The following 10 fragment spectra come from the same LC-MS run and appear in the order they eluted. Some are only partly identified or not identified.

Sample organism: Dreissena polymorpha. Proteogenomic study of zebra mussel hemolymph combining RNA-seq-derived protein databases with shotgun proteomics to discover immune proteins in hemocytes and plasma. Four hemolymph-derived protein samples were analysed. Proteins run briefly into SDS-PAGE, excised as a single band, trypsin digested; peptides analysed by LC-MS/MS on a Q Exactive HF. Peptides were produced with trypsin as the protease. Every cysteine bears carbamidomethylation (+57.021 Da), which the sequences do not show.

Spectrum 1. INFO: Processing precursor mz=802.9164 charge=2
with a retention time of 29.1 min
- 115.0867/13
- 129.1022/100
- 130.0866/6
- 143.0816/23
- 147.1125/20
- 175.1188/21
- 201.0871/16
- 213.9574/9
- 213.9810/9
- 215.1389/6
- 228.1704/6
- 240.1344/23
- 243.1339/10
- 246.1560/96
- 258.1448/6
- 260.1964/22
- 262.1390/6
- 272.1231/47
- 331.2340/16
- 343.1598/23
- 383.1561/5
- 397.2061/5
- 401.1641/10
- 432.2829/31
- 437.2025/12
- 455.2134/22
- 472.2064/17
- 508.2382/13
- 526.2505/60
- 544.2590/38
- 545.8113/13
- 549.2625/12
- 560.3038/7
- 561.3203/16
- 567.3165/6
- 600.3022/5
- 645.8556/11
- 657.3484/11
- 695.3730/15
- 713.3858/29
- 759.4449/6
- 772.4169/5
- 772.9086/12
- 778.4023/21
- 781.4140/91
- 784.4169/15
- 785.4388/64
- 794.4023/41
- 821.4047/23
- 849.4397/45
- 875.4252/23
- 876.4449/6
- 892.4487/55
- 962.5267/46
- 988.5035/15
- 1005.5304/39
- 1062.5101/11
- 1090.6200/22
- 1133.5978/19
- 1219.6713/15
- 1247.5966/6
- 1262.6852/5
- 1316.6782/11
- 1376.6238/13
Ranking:
1) AAEAEKLATK(carb)TSDAR | fairly high, 85%
Modifications: carbamylation on K10; Calculated monoisotopic mass: 1603.8166 Da; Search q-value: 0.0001; Organism: Dreissena polymorpha
Ion assignments: {"115.0867": "a(2)+", "143.0816": "b(2)+", "175.1188": "y(1)+", "246.1560": "y(2)+", "272.1231": "b(3)+", "343.1598": "b(4)+", "401.1641": "int AEAE", "472.2064": "b(5)+", "549.2625": "y(5)+", "567.3165": "y(10)++", "600.3022": "b(6)+", "695.3730": "b(7)-H2O+", "713.3858": "b(7)+", "784.4169": "b(8)+", "794.4023": "p-NH3++", "821.4047": "y(7)+", "875.4252": "y(8)-NH3+", "892.4487": "y(8)+", "988.5035": "y(9)-NH3+", "1005.5304": "y(9)+", "1262.6852": "y(11)+", "1316.6782": "y(12)-NH3+"}

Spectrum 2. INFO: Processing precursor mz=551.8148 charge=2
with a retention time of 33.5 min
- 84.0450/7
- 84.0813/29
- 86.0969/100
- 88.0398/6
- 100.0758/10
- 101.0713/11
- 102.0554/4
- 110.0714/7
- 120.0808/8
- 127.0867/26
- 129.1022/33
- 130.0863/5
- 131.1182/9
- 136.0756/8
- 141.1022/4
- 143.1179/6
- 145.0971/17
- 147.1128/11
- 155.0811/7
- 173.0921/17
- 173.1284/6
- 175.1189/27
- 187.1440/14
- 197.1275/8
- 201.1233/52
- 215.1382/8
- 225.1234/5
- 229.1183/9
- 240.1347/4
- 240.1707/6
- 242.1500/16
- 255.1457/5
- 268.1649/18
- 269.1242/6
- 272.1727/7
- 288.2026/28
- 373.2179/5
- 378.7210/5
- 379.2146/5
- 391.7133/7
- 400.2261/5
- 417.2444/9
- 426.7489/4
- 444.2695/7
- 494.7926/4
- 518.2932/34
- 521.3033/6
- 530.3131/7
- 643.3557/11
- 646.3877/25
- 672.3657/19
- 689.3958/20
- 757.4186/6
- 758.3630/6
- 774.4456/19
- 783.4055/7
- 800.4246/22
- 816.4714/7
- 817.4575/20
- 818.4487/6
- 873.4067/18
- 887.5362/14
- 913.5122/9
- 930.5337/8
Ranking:
1) ATLQK(carb)TEIR | fairly high, 90%
Modifications: carbamylation on K5; Calculated monoisotopic mass: 1101.6142 Da; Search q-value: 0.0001; Organism: Dreissena polymorpha
Ion assignments: {"84.0450": "immonium E-H2O", "86.0969": "immonium L/I", "101.0713": "immonium Q", "102.0554": "immonium E", "145.0971": "a(2)+", "155.0811": "b(2)-H2O+", "173.0921": "b(2)+", "175.1189": "y(1)+", "187.1440": "int TL-CO", "197.1275": "int TL-H2O", "215.1382": "int TL", "242.1500": "int LQ", "268.1649": "b(3)-H2O+", "288.2026": "y(2)+", "417.2444": "y(3)+", "518.2932": "y(4)+", "672.3657": "y(5)-NH3+", "689.3958": "y(5)+", "800.4246": "y(6)-NH3+", "817.4575": "y(6)+", "913.5122": "y(7)-NH3+", "930.5337": "y(7)+"}

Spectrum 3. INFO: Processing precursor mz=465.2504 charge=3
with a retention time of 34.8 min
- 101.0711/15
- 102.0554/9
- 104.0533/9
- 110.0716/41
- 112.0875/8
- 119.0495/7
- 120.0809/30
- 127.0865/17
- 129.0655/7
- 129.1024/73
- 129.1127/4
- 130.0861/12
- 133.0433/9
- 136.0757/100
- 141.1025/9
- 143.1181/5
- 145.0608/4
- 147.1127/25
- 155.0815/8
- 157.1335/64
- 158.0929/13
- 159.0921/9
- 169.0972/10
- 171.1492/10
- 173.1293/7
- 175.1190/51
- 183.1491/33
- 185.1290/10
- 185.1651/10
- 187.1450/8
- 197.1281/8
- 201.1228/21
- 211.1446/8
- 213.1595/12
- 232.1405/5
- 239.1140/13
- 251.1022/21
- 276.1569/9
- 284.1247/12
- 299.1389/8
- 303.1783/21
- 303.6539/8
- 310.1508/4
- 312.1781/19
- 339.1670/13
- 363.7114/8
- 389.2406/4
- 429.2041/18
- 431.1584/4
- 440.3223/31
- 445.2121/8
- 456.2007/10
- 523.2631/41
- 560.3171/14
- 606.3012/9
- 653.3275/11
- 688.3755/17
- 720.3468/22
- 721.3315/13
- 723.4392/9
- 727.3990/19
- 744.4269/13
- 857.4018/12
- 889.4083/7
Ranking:
1) KLVVPADM(ox)GYGAR with an M+1 precursor | medium, 80%
Ion assignments: {"104.0533": "immonium M", "112.0875": "immonium R-NH3", "129.1127": "immonium R", "136.0757": "immonium Y", "158.0929": "y(1)-NH3+", "175.1190": "y(1)+", "284.1247": "int PAD", "303.1783": "y(3)+", "431.1584": "int PADM(ox)", "440.3223": "b(4)+", "523.2631": "y(5)+", "606.3012": "y(6)-CH4SO+", "721.3315": "y(7)-CH4SO+", "723.4392": "b(7)+"}

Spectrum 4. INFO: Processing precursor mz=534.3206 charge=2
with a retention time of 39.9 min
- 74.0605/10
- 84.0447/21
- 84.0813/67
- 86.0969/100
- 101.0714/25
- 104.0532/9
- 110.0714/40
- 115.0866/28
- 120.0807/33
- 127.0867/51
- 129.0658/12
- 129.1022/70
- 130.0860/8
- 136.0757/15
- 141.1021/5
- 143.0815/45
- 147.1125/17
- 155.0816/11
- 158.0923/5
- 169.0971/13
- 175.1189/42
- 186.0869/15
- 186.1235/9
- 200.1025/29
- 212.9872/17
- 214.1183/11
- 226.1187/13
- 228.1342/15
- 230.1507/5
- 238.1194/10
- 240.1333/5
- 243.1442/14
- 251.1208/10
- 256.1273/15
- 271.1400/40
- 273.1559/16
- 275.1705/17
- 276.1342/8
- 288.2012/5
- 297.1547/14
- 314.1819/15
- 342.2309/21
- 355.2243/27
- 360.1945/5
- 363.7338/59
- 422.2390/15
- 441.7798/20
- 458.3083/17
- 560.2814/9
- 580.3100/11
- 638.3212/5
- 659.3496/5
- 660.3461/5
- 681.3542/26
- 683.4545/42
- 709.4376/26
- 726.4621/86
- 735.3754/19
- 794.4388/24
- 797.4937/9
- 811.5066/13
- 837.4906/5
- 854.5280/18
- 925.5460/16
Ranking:
1) AAAGAPK(carb)GILR | fairly high, 90%
Modifications: carbamylation on K7; Calculated monoisotopic mass: 1066.6247 Da; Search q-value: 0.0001; Organism: Dreissena polymorpha
Ion assignments: {"86.0969": "immonium L/I", "101.0714": "int AG-CO", "115.0866": "a(2)+", "129.0658": "int AG", "141.1021": "int AP-CO", "143.0815": "b(2)+", "158.0923": "y(1)-NH3+", "169.0971": "int AP", "175.1189": "y(1)+", "186.1235": "a(3)+", "200.1025": "int AAG", "214.1183": "b(3)+", "226.1187": "int GAP", "243.1442": "a(4)+", "271.1400": "b(4)+", "288.2012": "y(2)+", "297.1547": "b(7)-NH3++", "355.2243": "y(6)-NH3++", "363.7338": "y(6)++", "458.3083": "y(4)+", "709.4376": "y(6)-NH3+", "726.4621": "y(6)+", "797.4937": "y(7)+", "837.4906": "y(8)-NH3+", "854.5280": "y(8)+"}

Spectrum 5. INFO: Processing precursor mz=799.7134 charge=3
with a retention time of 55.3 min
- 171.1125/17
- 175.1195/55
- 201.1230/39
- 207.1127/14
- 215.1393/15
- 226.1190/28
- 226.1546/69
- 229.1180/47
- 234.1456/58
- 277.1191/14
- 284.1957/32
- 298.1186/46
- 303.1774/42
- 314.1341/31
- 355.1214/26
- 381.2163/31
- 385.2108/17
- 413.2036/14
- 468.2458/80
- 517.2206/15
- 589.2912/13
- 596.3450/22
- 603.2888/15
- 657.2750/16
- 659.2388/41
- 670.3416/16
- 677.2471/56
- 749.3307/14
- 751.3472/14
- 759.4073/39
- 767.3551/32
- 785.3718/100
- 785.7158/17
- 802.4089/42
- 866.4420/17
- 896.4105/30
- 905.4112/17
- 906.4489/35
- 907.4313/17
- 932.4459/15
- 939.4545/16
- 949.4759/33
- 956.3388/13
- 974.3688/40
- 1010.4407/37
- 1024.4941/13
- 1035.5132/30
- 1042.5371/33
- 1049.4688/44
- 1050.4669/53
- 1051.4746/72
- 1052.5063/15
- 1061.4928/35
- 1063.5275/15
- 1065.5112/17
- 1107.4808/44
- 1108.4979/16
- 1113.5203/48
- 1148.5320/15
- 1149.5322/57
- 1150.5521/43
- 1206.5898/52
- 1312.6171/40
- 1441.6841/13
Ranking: none found

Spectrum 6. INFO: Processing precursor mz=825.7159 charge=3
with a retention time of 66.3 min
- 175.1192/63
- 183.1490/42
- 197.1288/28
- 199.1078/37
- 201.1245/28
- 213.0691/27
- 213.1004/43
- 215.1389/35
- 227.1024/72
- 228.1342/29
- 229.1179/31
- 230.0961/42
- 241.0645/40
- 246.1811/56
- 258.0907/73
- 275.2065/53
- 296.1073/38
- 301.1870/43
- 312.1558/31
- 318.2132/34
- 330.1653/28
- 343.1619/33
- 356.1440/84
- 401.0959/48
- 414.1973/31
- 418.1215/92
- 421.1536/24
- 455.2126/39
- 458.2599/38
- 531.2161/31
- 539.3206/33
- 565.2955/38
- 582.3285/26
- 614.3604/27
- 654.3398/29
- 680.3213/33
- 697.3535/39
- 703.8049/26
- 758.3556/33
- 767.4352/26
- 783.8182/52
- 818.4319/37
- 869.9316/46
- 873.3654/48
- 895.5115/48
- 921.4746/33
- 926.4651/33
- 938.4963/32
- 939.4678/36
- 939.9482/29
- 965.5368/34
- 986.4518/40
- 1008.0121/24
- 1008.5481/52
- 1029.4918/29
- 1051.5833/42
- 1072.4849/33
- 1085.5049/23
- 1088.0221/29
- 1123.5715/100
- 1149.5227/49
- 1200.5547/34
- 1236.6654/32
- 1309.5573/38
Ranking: no peptide assigned

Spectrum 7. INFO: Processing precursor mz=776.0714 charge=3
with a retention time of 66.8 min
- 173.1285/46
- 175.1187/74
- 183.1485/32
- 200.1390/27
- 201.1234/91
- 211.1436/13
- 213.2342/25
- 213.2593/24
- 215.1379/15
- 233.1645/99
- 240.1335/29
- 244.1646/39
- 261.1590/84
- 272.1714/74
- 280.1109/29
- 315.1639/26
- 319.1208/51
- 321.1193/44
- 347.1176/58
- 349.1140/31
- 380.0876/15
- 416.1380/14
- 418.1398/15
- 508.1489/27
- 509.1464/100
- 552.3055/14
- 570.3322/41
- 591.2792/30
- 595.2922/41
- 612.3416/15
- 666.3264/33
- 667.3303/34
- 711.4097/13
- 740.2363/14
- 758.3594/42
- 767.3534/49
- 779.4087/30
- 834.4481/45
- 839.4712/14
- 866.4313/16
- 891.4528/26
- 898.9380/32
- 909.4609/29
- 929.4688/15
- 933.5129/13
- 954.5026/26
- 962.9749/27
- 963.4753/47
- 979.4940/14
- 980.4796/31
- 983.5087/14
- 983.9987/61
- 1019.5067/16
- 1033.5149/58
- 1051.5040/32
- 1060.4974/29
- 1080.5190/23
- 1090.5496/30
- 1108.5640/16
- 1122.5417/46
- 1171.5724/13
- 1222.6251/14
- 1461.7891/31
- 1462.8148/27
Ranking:
1) FLVSQLAAGRSDDVTVDAGLAAK + a sodium ion in place of a proton (+21.982 Da) (site open) | low, 40%
Ion assignments: {"200.1390": "y(2)-H2O+", "201.1234": "y(2)-NH3+", "233.1645": "a(2)+", "261.1590": "b(2)+", "315.1639": "int VSQ", "667.3303": "y(7)+", "898.9380": "b(17)++", "962.9749": "b(19)++", "963.4753": "b(19)++ isotope", "983.9987": "y(20)++", "1019.5067": "b(20)++", "1033.5149": "y(21)++", "1090.5496": "b(22)++"}

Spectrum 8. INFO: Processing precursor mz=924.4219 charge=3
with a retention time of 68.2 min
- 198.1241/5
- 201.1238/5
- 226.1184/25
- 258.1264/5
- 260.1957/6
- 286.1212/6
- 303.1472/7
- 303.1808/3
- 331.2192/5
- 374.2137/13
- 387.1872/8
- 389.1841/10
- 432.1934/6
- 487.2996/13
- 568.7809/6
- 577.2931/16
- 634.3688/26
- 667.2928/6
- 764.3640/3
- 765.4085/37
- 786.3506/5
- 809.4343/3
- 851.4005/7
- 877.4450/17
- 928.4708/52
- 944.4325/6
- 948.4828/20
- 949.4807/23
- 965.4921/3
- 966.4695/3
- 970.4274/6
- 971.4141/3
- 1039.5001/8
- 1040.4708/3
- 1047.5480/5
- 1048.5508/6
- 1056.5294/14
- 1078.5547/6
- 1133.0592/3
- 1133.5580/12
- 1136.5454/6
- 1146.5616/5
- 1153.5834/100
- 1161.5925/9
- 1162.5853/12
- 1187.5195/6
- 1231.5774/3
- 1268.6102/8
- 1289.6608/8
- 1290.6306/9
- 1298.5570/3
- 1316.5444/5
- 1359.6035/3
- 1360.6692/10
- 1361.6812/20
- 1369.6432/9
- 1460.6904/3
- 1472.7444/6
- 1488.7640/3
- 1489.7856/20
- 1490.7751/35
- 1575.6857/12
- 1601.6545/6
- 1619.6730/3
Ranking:
1) MK(carb)EFGDHVTEGQTDPQYMFLAQR | fairly high, 90%
Modifications: carbamylation on K2; Calculated monoisotopic mass: 2770.2479 Da; Organism: Dreissena polymorpha
Ion assignments: {"198.1241": "int PQ-CO", "201.1238": "int VT", "226.1184": "int PQ", "286.1212": "b(2)-NH3+", "303.1472": "b(2)+", "303.1808": "y(2)+", "374.2137": "y(3)+", "387.1872": "int VTEG", "389.1841": "int PQY", "432.1934": "b(3)+", "487.2996": "y(4)+", "568.7809": "y(9)-NH3++", "577.2931": "y(9)++", "634.3688": "y(5)+", "667.2928": "int PQYMF", "765.4085": "y(6)+", "928.4708": "y(7)+", "1039.5001": "y(8)-NH3+", "1056.5294": "y(8)+", "1136.5454": "y(9)-NH3+", "1153.5834": "y(9)+", "1268.6102": "y(10)+", "1369.6432": "y(11)+", "1601.6545": "b(14)-NH3+"}

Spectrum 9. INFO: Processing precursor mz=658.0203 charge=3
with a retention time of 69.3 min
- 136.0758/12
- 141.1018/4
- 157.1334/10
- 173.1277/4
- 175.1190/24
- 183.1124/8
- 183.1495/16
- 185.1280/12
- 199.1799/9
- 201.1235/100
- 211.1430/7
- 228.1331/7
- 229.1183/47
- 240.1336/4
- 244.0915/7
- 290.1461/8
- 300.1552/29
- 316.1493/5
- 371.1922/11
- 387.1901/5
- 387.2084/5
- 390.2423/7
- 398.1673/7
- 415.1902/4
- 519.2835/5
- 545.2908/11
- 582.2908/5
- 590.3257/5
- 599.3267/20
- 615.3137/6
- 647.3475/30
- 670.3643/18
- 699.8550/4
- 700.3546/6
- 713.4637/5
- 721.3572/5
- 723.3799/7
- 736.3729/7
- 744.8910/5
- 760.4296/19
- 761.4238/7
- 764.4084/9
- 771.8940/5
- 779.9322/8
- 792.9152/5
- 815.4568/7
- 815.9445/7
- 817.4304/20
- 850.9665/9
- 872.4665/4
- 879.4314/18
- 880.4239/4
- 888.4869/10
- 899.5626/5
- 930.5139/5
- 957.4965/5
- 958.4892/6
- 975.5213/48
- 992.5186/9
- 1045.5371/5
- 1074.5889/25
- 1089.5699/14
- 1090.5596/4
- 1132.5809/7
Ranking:
1) DLAALNEK(carb)VSQLGAESKR | fairly high, 85%
Modifications: carbamylation on K8; Calculated monoisotopic mass: 1971.0385 Da; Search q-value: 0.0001; Organism: Dreissena polymorpha
Ion assignments: {"157.1334": "int LA-CO", "175.1190": "y(1)+", "185.1280": "int LA", "201.1235": "a(2)+", "228.1331": "int LN", "229.1183": "b(2)+", "244.0915": "int NE", "300.1552": "b(3)+", "371.1922": "b(4)+", "390.2423": "y(3)+", "415.1902": "int NEK(carb)", "519.2835": "y(4)+", "590.3257": "y(5)+", "647.3475": "y(6)+", "736.3729": "y(13)-NH3++", "744.8910": "y(13)++", "760.4296": "y(7)+", "792.9152": "y(14)-NH3++", "872.4665": "y(16)++", "888.4869": "y(8)+", "958.4892": "y(9)-NH3+", "975.5213": "y(9)+", "1074.5889": "y(10)+"}

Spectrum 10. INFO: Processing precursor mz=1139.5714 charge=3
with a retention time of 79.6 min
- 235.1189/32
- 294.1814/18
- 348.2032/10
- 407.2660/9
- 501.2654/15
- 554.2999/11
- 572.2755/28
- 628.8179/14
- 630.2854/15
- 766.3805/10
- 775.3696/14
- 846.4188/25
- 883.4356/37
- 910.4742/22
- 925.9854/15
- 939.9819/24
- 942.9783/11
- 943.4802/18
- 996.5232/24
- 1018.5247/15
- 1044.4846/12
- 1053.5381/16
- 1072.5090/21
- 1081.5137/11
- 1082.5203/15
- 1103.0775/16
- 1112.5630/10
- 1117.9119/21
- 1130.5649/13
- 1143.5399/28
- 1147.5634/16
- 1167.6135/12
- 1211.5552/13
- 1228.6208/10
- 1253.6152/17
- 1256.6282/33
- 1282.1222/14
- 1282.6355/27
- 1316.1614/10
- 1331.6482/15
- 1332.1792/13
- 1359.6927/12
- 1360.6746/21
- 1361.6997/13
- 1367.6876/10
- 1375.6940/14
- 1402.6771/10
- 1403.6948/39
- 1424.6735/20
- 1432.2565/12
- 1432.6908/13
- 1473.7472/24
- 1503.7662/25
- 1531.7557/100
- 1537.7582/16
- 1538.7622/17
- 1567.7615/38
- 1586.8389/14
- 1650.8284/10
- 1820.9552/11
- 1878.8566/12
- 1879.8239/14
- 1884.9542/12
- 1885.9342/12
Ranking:
1) VGGERFEAPEALFQPHLINVEGDGVAEM(ox)LFK with an M+1 precursor | high, 99%
Modifications: oxidation on M28; Calculated monoisotopic mass: 3414.6918 Da; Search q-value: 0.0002; Organism: Dreissena polymorpha
Ion assignments: {"235.1189": "int PH", "294.1814": "y(2)+", "348.2032": "int PHL", "407.2660": "y(3)+", "554.2999": "y(4)+", "572.2755": "b(11)++", "628.8179": "b(12)++", "766.3805": "b(14)++", "775.3696": "b(7)+", "846.4188": "b(8)+", "883.4356": "b(16)++", "910.4742": "y(8)+", "939.9819": "b(17)++", "942.9783": "y(17)++", "943.4802": "y(17)++ isotope", "996.5232": "b(18)++", "1018.5247": "y(10)-CH4SO+", "1053.5381": "b(19)++", "1072.5090": "b(10)+", "1082.5203": "y(10)+", "1103.0775": "b(20)++", "1117.9119": "p-CH4SO+++", "1143.5399": "b(11)+", "1147.5634": "y(11)-CH4SO+", "1167.6135": "b(21)++", "1211.5552": "y(11)+", "1228.6208": "y(22)-NH3++", "1253.6152": "b(23)++", "1256.6282": "b(12)+", "1282.1222": "b(24)++", "1360.6746": "y(13)-CH4SO+", "1375.6940": "a(13)+", "1403.6948": "b(13)+", "1424.6735": "y(13)+", "1503.7662": "a(14)+", "1531.7557": "b(14)+", "1537.7582": "y(14)+", "1538.7622": "y(14)+ isotope", "1586.8389": "y(15)-CH4SO+", "1650.8284": "y(15)+", "1820.9552": "y(17)-CH4SO+", "1884.9542": "y(17)+"}